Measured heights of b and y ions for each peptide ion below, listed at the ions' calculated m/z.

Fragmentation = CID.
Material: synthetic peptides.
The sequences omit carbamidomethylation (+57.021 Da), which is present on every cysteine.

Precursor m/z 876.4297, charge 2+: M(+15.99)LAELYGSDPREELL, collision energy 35
261.1267:30 b2
332.1638:50 b3
461.2065:100 b4
503.2711:10 y4
574.2905:150 b5
625.2977:50 b11++
659.3723:20 y5
689.8190:20 b12++
710.8514:30 y12++
737.3538:270 b6
746.3699:130 y13++
754.3403:310 b13++
756.4250:999 y6
794.3753:80 b7
802.9119:40 y14++
810.8823:490 b14++
958.4840:100 y8
996.4343:500 b9
1015.5055:500 y9
1178.5688:430 y10
1249.5881:30 b11
1291.6528:140 y11
1378.6307:10 b12
1420.6954:110 y12
1491.7325:30 y13
1507.6733:20 b13

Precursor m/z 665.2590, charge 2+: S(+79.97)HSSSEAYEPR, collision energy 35
272.1717:999 y2
305.0645:240 b2
383.6238:30 b7++
392.0966:80 b3
401.2143:300 y3
469.7143:10 y8++
479.1286:60 b4
529.6768:10 b9++
564.2776:220 y4
566.1606:30 b5
578.2031:40 b10++
581.7598:90 y10++
635.3148:380 y5
695.2032:80 b6
764.3574:160 y6
766.2404:80 b7
851.3893:240 y7
929.3036:190 b8
938.4214:440 y8
1025.4534:500 y9
1058.3463:410 b9
1155.3990:10 b10

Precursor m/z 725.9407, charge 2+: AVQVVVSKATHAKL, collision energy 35
260.1969:55 y2
299.1714:246 b3
331.2340:55 y3
398.2398:233 b4
468.2929:110 y4
497.3082:246 b5
527.3244:41 y10++
560.8273:82 b11++
569.3406:123 y5
576.8586:96 y11++
596.3766:397 b6
640.3777:342 y6
660.3933:999 b13++
683.4086:68 b7
690.4221:27 y13++
768.4727:137 y7
811.5036:27 b8
855.5047:397 y8
882.5407:82 b9
954.5731:520 y9
983.5884:110 b10
1053.6415:370 y10
1120.6473:110 b11
1152.7100:137 y11
1191.6844:205 b12
1280.7686:14 y12

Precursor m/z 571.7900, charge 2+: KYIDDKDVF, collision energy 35
166.0863:40 y1
260.6419:110 b4++
265.1547:70 y2
292.1656:60 b2
382.2029:20 b6++
405.2496:130 b3
426.2109:20 y7++
439.7163:250 b7++
489.2505:999 b8++
508.2766:90 y4
520.2766:270 b4
623.3035:250 y5
635.3035:140 b5
738.3304:130 y6
763.3985:160 b6
851.4146:240 y7
878.4254:150 b7
977.4938:140 b8
1014.4778:360 y8

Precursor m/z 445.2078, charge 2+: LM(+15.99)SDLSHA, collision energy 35
227.1139:30 y2
261.1267:260 b2
314.1459:50 y3
348.1588:40 b3
388.6658:150 y7++
400.6840:200 b7++
427.2299:160 y4
463.1857:40 b4
542.2569:70 y5
576.2698:20 b5
629.2889:999 y6
776.3243:70 y7

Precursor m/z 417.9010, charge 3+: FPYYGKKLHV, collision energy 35
245.1284:40 b2
368.2292:30 y3
378.6894:40 b6++
408.1918:20 b3
496.3242:20 y4
504.2873:290 y8++
552.8137:999 y9++
567.8083:90 b9++

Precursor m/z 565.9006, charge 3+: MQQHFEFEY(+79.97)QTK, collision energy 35
248.1605:50 y2
260.1064:340 b2
263.1155:40 b4++
310.1280:60 y4++
336.6497:100 b5++
374.6493:110 y5++
376.2191:30 y3
388.1649:70 b3
401.1711:490 b6++
448.1835:669 y6++
474.7053:290 b7++
512.7048:160 y7++
525.2238:529 b4
539.2266:739 b8++
586.2390:240 y8++
619.2487:490 y4
654.7684:290 y9++
660.7414:80 b9++
672.2922:160 b5
718.7977:529 y10++
724.7707:340 b10++
748.2913:430 y5
775.2945:999 b11++
782.8270:480 y11++
801.3348:450 b6
895.3597:759 y6
948.4033:80 b7
1024.4023:20 y7
1077.4458:20 b8
1171.4707:100 y8
1308.5297:10 y9
1320.4755:20 b9

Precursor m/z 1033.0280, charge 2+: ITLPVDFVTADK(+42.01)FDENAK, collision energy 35
332.1928:20 y3
461.2354:40 y4
576.2624:70 y5
639.3712:30 b6
640.3119:10 y11++
671.8663:20 b12++
713.8461:10 y12++
723.3308:110 y6
786.4396:20 b7
867.4352:100 b15++
869.4202:999 y15++
885.5081:40 b8
893.4363:110 y7
925.9622:130 y16++
959.9753:10 b17++
986.5557:20 b9
1008.4633:280 y8
1057.5928:20 b10
1079.5004:180 y9
1172.6198:30 b11
1180.5481:420 y10
1279.6165:170 y11
1342.7253:20 b12
1426.6849:110 y12
1489.7937:10 b13
1541.7118:80 y13
1604.8207:20 b14
1640.7803:10 y14
1737.8330:70 y15
1918.9432:10 b17

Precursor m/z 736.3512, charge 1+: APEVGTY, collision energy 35
283.1288:71 y2
298.1397:428 b3
340.1503:20 y3
397.2082:693 b4
439.2187:173 y4
454.2296:398 b5
555.2773:999 b6
568.2613:51 y5
665.3141:255 y6

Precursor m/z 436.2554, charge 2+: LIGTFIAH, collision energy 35
227.1754:320 b2
284.1969:20 b3
340.1979:20 y3
379.7134:20 y7++
385.2445:40 b4
487.2664:50 y4
588.3140:30 y5
645.3970:999 b6
758.4196:30 y7

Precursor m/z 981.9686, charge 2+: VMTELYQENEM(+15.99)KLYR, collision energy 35
338.1823:250 y2
451.2664:375 y3
574.2905:125 b5
579.3613:250 y4
695.3270:250 y10++
726.3967:375 y5
737.3538:125 b6
751.8690:500 y11++
816.3903:125 y12++
855.4393:250 y6
866.9142:624 y13++
932.4344:500 y14++
969.4822:500 y7
1098.5248:749 y8
1226.5834:999 y9
1237.5405:125 b10
1389.6467:999 y10
1502.7308:250 y11
1625.7550:125 b13
1788.8182:125 b14

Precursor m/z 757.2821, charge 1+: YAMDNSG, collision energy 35
235.1077:119 b2
277.1143:36 y3
366.1482:143 b3
392.1412:226 y4
481.1751:476 b4
523.1817:820 y5
594.2188:107 y6
595.2181:892 b5
682.2501:999 b6